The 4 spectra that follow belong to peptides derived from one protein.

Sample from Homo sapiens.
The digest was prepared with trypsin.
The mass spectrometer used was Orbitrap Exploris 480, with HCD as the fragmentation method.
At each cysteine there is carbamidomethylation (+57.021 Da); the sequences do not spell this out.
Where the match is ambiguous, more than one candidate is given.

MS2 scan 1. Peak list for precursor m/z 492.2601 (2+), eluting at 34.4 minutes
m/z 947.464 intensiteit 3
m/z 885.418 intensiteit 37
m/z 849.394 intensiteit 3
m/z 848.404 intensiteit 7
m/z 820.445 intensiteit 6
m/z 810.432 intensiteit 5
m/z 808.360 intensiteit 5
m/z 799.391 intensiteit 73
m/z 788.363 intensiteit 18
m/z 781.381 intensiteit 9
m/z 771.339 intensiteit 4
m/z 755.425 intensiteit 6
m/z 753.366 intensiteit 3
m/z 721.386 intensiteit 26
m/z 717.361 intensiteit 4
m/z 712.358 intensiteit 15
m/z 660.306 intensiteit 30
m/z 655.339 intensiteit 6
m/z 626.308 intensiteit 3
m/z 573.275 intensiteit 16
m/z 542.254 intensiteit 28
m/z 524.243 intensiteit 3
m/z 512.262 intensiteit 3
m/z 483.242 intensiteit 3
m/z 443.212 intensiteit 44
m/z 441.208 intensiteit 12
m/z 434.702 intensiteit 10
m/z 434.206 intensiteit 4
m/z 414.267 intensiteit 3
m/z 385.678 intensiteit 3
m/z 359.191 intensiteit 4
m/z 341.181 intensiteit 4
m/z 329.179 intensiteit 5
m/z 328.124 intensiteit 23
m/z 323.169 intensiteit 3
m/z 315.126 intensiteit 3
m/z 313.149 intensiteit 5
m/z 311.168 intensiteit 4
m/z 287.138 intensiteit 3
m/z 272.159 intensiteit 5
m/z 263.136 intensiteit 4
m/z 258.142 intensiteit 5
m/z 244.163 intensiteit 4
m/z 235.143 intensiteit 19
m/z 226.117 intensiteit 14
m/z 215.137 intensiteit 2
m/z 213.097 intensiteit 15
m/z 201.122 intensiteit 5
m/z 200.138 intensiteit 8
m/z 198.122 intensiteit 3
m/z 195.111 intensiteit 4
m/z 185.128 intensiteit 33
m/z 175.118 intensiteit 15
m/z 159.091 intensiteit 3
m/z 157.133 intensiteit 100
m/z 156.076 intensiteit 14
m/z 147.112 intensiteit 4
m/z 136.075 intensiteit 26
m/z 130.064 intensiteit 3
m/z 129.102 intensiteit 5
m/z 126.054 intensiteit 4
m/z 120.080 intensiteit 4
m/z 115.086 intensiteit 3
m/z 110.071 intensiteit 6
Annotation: a2 = 157.133 | y8 = 799.391 | b2 = 185.128 | y5 = 542.254 | y3 = 328.124 | y2 = 213.097 | y7 = 712.358 | y1 = 156.076 | y4 = 441.208 | y8-H2O = 781.381 | y6 = 655.339 | immonium H = 110.071 | IS internal = 201.122 | ISG internal = 258.142 | b9-H2O = 810.432 | b4 = 329.179 | b3 = 272.159 | a3 = 244.163 | SGLT internal = 359.191 | b4-H2O = 311.168 | y5-H2O = 524.243 | LT internal = 215.137
ID: AISGLTIDGH
Estimated confidence: 99%

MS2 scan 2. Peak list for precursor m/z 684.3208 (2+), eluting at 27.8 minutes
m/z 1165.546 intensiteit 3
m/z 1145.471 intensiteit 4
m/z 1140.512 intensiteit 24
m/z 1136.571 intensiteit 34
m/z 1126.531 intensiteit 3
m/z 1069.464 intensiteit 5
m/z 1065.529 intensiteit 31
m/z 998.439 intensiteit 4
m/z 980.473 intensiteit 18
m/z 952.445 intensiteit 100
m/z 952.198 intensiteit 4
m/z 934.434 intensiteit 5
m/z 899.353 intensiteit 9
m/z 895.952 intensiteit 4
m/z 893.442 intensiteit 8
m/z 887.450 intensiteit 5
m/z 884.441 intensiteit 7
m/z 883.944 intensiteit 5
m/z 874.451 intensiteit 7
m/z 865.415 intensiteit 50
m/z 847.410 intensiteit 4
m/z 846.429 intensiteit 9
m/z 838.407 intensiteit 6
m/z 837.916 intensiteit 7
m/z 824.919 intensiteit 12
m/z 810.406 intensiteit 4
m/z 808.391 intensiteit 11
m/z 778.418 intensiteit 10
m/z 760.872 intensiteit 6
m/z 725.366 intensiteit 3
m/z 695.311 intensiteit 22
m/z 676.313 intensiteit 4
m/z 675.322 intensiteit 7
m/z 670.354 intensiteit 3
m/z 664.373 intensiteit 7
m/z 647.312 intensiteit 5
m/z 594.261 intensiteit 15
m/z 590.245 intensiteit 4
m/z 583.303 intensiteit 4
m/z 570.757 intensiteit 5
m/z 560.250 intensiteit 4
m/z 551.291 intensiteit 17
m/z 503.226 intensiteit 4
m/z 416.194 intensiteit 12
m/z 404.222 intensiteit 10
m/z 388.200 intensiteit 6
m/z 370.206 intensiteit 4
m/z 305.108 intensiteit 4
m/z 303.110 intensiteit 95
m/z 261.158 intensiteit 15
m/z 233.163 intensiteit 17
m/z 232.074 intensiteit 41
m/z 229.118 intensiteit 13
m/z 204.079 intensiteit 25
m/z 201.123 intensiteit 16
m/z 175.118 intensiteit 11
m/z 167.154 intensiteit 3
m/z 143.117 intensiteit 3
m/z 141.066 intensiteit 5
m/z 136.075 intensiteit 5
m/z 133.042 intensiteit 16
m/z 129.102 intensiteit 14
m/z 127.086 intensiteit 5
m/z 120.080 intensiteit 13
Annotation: y9 = 952.445 | b3 = 303.110 | y8 = 865.415 | b2 = 232.074 | y11 = 1136.571 | y10 = 1065.529 | a2 = 204.079 | y6 = 695.311 | LS internal = 201.123 | a1 = 133.042 | y5 = 594.261 | b4 = 416.194 | y7 = 808.391 | y1 = 175.118 | precursor-H2O++ = 675.322 | a4 = 388.200 | y9-H2O = 934.434 | y8-H2O = 847.410 | b5 = 503.226 | b6 = 560.250
ID: CAALSGLTGCTTR
Estimated confidence: 99%

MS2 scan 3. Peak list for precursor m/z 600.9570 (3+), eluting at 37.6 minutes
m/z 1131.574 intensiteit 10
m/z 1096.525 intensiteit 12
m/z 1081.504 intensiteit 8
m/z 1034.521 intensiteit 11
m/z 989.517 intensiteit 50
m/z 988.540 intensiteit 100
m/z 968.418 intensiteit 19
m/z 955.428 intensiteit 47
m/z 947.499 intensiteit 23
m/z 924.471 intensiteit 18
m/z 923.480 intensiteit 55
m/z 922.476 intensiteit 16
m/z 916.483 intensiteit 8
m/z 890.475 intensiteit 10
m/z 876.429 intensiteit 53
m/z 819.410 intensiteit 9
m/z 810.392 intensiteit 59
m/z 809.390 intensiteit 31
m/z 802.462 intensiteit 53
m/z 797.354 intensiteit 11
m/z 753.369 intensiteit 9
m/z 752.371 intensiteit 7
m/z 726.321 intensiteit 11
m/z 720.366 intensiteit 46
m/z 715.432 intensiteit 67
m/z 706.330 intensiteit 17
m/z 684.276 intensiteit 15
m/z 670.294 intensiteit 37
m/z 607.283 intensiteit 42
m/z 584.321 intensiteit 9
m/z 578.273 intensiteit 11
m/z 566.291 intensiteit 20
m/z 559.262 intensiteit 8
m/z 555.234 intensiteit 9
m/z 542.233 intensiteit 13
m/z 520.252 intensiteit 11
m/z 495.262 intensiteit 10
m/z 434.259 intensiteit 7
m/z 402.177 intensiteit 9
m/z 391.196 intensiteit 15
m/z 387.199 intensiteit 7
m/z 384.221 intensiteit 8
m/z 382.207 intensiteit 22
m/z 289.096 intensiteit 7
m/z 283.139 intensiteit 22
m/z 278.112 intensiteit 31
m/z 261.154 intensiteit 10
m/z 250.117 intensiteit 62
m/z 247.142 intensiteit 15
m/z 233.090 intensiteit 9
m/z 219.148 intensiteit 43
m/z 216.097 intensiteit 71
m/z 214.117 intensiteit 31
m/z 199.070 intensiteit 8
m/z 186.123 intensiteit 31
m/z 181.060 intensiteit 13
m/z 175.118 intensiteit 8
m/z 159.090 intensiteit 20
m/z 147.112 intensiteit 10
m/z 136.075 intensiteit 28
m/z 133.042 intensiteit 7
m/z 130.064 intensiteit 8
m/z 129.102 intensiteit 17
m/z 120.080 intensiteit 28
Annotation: y6 = 720.366 | y5 = 607.283 | b6 = 670.294 | y9 = 947.499 | b4 = 382.207 | b3 = 283.139 | y11++ = 566.291 | b10 = 968.418 | y1-H2O = 129.102 | b5 = 542.233 | y10 = 1034.521 | y4 = 520.252 | y8 = 890.475 | y2 = 261.154 | y11 = 1131.574 | y1 = 147.112 | b11 = 1081.504 | immonium C(cam) = 133.042
ID: PGQVCQPSGGILSCVNK
Estimated confidence: 99%

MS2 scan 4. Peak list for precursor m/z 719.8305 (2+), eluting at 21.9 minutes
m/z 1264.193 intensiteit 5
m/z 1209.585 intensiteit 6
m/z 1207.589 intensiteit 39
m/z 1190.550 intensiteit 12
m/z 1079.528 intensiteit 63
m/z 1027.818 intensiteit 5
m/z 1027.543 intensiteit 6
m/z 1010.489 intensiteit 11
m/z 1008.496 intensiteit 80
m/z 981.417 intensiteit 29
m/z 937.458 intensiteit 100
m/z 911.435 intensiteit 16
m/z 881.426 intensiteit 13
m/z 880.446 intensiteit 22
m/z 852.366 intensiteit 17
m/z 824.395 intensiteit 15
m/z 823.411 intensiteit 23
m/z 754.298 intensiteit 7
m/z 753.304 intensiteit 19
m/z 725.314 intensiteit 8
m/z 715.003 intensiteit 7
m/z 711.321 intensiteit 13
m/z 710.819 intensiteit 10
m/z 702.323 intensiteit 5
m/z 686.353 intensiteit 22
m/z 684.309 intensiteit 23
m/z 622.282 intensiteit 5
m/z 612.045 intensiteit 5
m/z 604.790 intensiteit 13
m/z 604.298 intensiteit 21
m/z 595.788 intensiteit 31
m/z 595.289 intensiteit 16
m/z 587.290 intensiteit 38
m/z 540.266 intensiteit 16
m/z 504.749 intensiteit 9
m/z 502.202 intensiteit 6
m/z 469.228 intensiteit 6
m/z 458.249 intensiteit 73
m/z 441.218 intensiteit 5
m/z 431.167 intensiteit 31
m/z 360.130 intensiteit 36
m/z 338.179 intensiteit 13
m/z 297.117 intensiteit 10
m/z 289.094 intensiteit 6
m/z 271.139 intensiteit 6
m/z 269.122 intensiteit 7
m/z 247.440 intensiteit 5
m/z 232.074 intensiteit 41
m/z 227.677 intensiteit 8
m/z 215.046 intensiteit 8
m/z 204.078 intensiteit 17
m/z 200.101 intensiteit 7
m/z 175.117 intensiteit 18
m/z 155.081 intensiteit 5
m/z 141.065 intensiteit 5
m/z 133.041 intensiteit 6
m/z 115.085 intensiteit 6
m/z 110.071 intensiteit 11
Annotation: y8 = 937.458 | y9 = 1008.496 | y3 = 458.249 | y10 = 1079.528 | b2 = 232.074 | y11 = 1207.589 | y4 = 587.290 | b3 = 360.130 | y11-NH3++ = 595.788 | b4 = 431.167 | b10 = 981.417 | y12++ = 684.309 | y6 = 823.411 | y5 = 686.353 | y7 = 880.446 | y11++ = 604.298 | b8 = 753.304 | y1 = 175.117 | a2 = 204.078 | b9 = 852.366 | y11-H2O++ = 595.289 | y10++ = 540.266 | precursor-NH3++ = 711.321 | y11-NH3 = 1190.550 | immonium H = 110.071 | precursor-H2O++ = 710.819 | y9++ = 504.749 | QA internal = 200.101 | QAA internal = 271.139 | b5 = 502.202 | immonium C(cam) = 133.041 | CQ internal = 289.094 | y8++ = 469.228 | y3-NH3 = 441.218
ID: ACQAAGGHVEPWR
Estimated confidence: 99%

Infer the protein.
IgGFc-binding protein (FCGBP, Q9Y6R7).